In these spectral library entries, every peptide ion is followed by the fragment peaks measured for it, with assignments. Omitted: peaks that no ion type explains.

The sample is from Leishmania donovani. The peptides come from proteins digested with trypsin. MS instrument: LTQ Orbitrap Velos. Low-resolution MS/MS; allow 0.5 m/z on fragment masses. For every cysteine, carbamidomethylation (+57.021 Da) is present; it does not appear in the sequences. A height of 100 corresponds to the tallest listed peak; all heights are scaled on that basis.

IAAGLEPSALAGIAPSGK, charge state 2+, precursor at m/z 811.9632
285.17 <2.7%> <a4+>
313.14 <3.3%> <b4+>
371.12 <3.4%> <y4-NH3+>
388.17 <15.0%> <y4+>
426.23 <3.7%> <b5+>
442.23 <3.6%> <y5-NH3+>
459.18 <24.3%> <y5+>
527.37 <3.6%> <a6+>
555.27 <14.5%> <b6+>
629.31 <12.6%> <y7+>
634.35 <2.9%> <b7-H2O+>
684.42 <5.0%> <y15++>
700.50 <5.5%> <y8+>
884.44 <5.1%> <y10+>
994.63 <5.2%> <b11+>
1068.53 <100.0%> <y12+>
1164.61 <14.7%> <b13+>
1197.60 <17.4%> <y13+>
1235.65 <16.1%> <b14+>
1367.69 <2.2%> <y15+>
Certainty: very strong, 99%

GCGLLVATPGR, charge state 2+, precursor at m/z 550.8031
175.12 <3.3%> <y1+>
218.08 <4.6%> <b2+>
257.10 <4.4%> <b3-H2O+>
275.01 <7.9%> <b3+>
329.16 <29.8%> <y3+>
357.18 <13.2%> <y7++>
360.18 <14.7%> <a4+>
388.20 <11.8%> <b4+>
430.21 <54.9%> <y4+>
473.28 <20.4%> <a5+>
483.28 <14.9%> <y5-H2O+ or b5-H2O+>
501.21 <100.0%> <y5+ or b5+>
600.33 <98.9%> <y6+>
653.37 <6.8%> <b7-H2O+>
671.34 <23.3%> <b7+>
695.41 <4.6%> <y7-H2O+>
713.53 <40.5%> <y7+>
772.44 <16.0%> <b8+>
865.55 <2.8%> <y9-H2O+>
883.63 <9.3%> <y9+>
Certainty: very strong, 99%

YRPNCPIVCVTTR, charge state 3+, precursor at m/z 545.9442
175.05 <9.0%> <y1+>
276.10 <12.4%> <y2+>
303.09 <3.0%> <b2-NH3+>
320.23 <5.7%> <b2+>
377.21 <17.0%> <y3+>
451.27 <13.2%> <b7++>
473.48 <12.5%> <y8++>
476.25 <27.7%> <y4+>
501.02 <12.2%> <b8++>
514.22 <2.2%> <b4-NH3+>
630.52 <8.6%> <b10++>
636.31 <98.2%> <y5+>
691.26 <22.7%> <b5+>
692.26 <3.3%> <b5+ 13C>
731.31 <2.1%> <b12++>
735.31 <100.0%> <y6+>
848.46 <8.0%> <y7+>
901.36 <19.1%> <b7+>
945.52 <5.4%> <y8+>
1160.49 <4.2%> <b9+>
Certainty: very strong, 99%